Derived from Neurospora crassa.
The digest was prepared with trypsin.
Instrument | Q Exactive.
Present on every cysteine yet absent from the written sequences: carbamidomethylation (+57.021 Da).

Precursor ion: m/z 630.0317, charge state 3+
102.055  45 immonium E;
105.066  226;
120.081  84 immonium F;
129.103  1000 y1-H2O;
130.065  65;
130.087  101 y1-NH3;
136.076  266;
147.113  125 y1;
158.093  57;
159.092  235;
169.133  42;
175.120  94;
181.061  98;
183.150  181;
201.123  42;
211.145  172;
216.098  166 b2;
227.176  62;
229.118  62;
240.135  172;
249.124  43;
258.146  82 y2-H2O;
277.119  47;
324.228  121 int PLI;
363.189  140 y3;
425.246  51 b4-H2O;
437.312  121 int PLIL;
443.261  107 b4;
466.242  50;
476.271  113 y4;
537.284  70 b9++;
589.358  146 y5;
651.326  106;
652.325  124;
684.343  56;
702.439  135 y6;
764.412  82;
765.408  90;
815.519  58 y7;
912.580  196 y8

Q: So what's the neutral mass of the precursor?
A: 1887.073 Da, found by subtracting 1.00728 from the m/z and multiplying the difference by 3.

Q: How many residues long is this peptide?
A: It has 16 residues.

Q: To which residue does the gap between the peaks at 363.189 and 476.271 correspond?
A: Observed difference: 113.082. Matching residue: leucine or isoleucine (L/I). Residue mass: 113.084.

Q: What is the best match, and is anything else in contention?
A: SQKVEFEKPLILLSEK 0.99

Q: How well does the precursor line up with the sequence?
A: That is an error of +0.8 ppm, since the calculated m/z is 630.0312.

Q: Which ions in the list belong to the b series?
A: b2, b4 and b9.